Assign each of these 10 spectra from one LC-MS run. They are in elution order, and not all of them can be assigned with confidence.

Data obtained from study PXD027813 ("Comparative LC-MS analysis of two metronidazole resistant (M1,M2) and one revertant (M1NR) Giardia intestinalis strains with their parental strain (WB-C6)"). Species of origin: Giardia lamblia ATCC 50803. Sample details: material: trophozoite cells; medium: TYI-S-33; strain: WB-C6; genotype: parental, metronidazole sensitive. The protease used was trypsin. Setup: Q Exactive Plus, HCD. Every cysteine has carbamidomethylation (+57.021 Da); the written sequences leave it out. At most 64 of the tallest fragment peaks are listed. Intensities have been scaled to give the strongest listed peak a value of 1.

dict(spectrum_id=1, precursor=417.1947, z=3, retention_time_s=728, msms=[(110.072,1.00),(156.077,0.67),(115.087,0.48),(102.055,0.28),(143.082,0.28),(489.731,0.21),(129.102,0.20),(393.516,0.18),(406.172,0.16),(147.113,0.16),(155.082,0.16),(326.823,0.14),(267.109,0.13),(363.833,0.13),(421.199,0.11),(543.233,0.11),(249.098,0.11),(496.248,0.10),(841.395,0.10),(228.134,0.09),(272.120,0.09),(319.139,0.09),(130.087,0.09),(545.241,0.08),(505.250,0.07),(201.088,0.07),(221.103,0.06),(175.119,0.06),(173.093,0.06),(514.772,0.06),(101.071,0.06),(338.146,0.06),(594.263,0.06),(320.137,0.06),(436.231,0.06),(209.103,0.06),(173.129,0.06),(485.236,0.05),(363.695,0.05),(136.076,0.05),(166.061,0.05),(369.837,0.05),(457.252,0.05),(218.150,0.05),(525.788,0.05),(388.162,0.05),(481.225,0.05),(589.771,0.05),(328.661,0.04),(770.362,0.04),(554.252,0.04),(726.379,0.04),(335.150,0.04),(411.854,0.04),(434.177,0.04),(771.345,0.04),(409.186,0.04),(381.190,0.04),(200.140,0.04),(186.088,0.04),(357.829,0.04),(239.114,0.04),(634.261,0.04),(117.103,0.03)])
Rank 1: unidentified

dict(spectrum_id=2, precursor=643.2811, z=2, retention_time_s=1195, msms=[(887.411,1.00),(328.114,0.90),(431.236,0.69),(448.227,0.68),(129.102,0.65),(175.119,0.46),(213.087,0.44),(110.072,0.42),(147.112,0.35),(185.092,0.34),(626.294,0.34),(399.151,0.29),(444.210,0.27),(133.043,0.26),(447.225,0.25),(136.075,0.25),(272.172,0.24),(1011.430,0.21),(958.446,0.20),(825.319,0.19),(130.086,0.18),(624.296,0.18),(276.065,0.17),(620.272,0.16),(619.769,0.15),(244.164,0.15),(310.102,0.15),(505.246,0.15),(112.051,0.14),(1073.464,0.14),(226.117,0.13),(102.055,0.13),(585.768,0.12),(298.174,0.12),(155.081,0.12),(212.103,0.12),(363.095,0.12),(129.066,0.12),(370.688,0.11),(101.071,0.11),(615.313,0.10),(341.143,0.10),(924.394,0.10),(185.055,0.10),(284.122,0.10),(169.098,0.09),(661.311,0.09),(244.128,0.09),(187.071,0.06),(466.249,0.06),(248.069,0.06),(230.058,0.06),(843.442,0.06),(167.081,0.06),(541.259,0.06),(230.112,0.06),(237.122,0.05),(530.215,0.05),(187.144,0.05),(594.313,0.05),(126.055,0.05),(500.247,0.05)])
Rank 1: DPDAPENEEAAK (95%)
Bond coverage: 6 of 11
Identified fragments:
147.112 → y1
661.311 → y6
887.411 → y8
444.210 → y8²⁺
958.446 → y9
1073.464 → y10
585.768 → y11²⁺
213.087 → b2
328.114 → b3
399.151 → b4
129.102 → y1-H2O
130.086 → y1-NH3
310.102 → b3-H2O
185.092 → a2
284.122 → int PDA
341.143 → int PEN
102.055 → immonium E

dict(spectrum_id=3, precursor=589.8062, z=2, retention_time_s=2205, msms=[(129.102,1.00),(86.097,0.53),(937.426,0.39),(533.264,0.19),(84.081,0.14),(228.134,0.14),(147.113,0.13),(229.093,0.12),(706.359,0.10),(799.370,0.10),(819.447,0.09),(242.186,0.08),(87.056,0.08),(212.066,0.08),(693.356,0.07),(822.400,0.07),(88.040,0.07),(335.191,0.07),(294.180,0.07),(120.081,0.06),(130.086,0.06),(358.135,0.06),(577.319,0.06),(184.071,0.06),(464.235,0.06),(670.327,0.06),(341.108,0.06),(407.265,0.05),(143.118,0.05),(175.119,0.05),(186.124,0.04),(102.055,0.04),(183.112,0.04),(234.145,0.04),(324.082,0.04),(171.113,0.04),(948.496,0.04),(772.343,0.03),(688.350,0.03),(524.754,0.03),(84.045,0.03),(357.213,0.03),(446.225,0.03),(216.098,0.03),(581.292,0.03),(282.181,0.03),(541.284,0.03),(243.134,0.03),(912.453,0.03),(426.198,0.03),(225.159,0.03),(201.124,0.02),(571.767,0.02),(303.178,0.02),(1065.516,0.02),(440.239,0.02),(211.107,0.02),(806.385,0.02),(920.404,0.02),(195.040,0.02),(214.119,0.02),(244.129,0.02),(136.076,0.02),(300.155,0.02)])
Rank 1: LKDEGNDLFK (98%)
Bond coverage: 7 of 9
Identified fragments:
147.113 → y1
294.180 → y2
407.265 → y3
693.356 → y6
822.400 → y7
937.426 → y8
1065.516 → y9
533.264 → y9²⁺
242.186 → b2
357.213 → b3
772.343 → b7
129.102 → y1-H2O
130.086 → y1-NH3
920.404 → y8-NH3
524.754 → y9-NH3²⁺
225.159 → b2-NH3
581.292 → parent-NH3²⁺
84.045 → immonium E-H2O
84.081 → immonium K-NH3
86.097 → immonium L/I
87.056 → immonium N
88.040 → immonium D
102.055 → immonium E
120.081 → immonium F
Likely interfering peptide: NNELEIETSK/2 at m/z 588.79, with b2 229.093, y2 234.145, y3 335.191, b3 358.135, y4 464.235, y5 577.319, y6 706.359, y7 819.447

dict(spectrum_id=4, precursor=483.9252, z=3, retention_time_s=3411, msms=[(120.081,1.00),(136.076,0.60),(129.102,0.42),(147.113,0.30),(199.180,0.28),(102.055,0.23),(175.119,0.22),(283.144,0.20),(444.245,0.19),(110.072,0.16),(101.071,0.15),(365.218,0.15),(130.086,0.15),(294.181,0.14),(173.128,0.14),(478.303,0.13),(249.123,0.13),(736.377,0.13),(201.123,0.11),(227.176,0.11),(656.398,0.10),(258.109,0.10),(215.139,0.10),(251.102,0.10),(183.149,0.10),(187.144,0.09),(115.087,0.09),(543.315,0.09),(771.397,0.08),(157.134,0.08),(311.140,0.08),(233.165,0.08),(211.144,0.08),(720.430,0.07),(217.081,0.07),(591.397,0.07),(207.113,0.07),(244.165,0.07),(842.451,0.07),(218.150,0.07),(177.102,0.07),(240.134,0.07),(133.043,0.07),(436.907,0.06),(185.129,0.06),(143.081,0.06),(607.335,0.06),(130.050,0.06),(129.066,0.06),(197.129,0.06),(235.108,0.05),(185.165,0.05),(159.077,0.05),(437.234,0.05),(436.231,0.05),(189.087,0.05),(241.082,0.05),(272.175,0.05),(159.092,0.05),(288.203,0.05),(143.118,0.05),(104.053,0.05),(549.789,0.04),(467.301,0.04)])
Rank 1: QKNETEELLAFK (95%)
Bond coverage: 5 of 11
Identified fragments:
147.113 → y1
294.181 → y2
365.218 → y3
478.303 → y4
720.430 → y6
129.102 → y1-H2O
130.086 → y1-NH3
240.134 → b2-NH3
120.081 → b2-H2O²⁺
177.102 → b3-H2O²⁺
101.071 → a1
102.055 → immonium E

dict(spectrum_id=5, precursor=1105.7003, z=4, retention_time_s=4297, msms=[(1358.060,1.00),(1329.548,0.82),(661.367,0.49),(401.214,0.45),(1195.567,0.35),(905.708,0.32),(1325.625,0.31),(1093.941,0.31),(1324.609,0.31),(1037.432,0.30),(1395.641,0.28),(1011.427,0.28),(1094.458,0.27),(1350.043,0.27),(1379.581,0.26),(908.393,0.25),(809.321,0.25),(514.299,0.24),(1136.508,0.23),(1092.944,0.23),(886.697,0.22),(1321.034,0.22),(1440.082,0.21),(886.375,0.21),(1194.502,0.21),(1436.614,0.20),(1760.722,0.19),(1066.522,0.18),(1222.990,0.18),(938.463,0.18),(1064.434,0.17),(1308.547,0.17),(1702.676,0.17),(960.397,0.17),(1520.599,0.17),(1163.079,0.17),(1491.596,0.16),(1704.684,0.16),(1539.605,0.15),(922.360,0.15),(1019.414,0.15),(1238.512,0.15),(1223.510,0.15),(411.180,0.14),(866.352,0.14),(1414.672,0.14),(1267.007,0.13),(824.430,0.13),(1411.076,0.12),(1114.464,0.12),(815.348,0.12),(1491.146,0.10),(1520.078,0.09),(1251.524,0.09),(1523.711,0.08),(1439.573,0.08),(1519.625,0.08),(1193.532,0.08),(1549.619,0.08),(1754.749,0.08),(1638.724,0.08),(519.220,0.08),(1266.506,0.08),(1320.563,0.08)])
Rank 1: not identified

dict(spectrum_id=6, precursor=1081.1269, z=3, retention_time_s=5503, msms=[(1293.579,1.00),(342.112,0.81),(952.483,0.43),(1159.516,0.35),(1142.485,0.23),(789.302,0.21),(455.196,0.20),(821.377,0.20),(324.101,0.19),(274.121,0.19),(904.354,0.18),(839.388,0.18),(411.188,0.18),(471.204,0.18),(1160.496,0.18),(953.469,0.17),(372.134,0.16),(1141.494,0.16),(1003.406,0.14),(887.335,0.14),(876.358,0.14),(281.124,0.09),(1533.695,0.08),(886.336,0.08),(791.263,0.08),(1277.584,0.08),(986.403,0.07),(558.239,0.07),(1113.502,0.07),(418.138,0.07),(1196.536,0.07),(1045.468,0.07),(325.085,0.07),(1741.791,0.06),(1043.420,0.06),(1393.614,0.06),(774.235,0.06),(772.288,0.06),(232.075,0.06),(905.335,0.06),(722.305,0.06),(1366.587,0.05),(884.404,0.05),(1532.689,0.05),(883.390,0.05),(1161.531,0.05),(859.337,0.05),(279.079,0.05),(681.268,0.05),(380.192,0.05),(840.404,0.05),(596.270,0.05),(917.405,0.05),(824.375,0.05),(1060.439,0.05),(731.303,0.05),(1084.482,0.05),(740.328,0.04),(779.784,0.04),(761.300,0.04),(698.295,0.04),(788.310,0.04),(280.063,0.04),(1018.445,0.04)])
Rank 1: no reliable match

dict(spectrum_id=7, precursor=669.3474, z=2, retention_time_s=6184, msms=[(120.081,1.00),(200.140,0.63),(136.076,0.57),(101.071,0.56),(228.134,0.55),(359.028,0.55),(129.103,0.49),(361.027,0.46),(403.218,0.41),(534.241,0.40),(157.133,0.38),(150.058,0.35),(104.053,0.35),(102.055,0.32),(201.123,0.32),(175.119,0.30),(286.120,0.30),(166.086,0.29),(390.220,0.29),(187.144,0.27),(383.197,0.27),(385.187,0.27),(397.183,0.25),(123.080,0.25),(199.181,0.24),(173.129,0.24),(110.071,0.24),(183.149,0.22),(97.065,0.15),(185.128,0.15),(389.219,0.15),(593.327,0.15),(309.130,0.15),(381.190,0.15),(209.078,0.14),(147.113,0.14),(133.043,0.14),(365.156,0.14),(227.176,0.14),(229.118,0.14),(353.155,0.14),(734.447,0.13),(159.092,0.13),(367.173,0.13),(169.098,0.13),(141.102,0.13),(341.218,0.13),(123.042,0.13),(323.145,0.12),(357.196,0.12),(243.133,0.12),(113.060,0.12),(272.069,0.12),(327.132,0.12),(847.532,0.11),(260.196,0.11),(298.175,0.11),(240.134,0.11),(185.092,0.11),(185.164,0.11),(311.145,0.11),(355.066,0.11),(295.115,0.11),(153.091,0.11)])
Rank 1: unassigned

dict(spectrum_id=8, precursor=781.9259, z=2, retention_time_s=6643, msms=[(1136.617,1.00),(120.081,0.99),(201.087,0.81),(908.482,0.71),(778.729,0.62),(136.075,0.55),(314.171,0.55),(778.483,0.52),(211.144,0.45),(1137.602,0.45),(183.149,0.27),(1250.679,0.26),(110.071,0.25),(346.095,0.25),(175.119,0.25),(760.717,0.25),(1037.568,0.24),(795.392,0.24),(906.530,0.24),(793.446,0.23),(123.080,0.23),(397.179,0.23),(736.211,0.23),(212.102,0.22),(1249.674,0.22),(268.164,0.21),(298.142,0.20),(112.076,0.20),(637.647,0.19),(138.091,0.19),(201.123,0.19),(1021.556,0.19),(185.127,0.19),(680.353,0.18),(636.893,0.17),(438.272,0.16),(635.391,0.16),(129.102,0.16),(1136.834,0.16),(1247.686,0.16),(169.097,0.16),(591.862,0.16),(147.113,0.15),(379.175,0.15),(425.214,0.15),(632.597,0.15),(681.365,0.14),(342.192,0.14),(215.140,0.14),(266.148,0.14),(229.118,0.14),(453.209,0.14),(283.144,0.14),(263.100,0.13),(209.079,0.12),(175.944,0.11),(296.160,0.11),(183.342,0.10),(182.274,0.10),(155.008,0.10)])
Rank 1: EALLDIIQTVYER (90%)
Bond coverage: 6 of 12
Identified fragments:
175.119 → y1
795.392 → y6
908.482 → y7
1021.556 → y8
1249.674 → y10
201.087 → b2
314.171 → b3
296.160 → b3-H2O
136.075 → immonium Y
1250.679 → y10 isotope

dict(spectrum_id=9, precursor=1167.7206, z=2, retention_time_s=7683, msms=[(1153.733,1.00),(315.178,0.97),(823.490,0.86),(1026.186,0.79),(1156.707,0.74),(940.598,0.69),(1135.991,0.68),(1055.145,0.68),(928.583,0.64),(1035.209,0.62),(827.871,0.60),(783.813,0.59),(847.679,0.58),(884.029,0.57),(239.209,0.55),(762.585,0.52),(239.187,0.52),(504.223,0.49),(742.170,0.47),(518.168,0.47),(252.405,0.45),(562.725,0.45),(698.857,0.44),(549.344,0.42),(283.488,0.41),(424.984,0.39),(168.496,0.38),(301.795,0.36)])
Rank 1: no reliable match

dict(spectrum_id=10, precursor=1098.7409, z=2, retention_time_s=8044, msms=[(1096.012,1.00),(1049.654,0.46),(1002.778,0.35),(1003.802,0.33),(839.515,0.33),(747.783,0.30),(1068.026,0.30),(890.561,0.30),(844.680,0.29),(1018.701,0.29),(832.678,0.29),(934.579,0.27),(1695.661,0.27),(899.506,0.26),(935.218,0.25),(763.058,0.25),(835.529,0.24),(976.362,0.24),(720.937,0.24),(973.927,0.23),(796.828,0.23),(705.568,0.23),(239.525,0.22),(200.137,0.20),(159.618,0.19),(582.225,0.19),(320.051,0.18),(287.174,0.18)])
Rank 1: unknown